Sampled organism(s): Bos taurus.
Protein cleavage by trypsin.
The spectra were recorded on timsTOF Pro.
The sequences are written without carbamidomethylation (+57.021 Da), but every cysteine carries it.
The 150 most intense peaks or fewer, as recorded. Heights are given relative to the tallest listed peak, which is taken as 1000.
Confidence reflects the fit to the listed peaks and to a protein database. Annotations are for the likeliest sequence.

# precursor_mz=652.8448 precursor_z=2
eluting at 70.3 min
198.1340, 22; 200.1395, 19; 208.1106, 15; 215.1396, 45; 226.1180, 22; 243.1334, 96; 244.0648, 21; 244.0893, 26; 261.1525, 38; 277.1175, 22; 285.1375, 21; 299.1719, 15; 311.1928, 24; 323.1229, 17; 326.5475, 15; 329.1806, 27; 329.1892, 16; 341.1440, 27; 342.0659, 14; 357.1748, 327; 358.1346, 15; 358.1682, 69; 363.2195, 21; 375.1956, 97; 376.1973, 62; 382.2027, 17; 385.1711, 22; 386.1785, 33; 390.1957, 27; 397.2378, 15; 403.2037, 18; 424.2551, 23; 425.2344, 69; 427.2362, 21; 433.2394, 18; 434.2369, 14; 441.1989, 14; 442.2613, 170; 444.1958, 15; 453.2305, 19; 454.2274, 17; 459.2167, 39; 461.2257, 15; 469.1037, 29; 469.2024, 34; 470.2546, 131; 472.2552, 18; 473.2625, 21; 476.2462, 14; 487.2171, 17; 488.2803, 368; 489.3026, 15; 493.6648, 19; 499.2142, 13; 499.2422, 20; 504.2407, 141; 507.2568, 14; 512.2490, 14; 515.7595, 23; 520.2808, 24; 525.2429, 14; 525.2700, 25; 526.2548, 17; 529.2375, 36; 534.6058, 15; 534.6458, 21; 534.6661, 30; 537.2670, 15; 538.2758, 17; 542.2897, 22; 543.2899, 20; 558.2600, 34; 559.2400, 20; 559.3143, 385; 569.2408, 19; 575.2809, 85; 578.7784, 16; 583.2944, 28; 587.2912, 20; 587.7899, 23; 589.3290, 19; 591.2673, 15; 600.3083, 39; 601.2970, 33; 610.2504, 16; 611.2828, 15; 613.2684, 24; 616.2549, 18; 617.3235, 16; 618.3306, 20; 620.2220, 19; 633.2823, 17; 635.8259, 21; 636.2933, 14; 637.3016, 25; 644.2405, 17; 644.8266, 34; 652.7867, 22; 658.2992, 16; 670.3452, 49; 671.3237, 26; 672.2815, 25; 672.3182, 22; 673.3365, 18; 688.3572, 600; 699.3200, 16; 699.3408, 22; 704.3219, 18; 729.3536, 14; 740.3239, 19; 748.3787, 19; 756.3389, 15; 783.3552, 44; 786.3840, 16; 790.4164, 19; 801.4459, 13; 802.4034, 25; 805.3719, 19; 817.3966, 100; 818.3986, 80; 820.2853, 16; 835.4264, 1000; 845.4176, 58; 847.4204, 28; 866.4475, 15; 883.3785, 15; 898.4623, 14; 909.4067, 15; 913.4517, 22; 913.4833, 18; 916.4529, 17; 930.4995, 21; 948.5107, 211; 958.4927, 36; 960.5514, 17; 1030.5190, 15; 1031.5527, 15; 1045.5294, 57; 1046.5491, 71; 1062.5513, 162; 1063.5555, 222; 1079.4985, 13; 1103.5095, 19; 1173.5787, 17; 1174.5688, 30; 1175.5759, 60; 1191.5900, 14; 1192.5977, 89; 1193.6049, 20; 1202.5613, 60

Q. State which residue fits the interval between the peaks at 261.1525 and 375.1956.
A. For a gap of 114.0431, the match is asparagine (N), with residue mass 114.0429.

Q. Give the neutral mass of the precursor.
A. 1303.675 Da, the result of (m/z minus 1.00728) times 2.

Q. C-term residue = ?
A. K (lysine).

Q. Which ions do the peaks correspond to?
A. y5+ (617.3235), y7+ +AE (817.3966), y8+ +L (930.4995), b2+ +FL (261.1525), b3+ +N (375.1956), b4+ +L (488.2803), b5+ +A (559.3143), b6+ +E (688.3572), b7+ +N (802.4034), b9+ +DI (1030.5190), y8-NH3+ (913.4517), b3-NH3+ (358.1682), b5-NH3+ (542.2897), b6-H2O+ (670.3452), b6-NH3+ (671.3237), internal-DIQ (357.1748), y7+ iso1 (818.3986)

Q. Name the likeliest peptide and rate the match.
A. FLNLAENDIQK
Estimated confidence: strong

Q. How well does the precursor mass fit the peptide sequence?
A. theoretical_mz=652.8459; error=-1.7 ppm.

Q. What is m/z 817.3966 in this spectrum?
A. The ion y7+ accounts for m/z 817.3966: the last 7 residues (AENDIQK), charge 1+.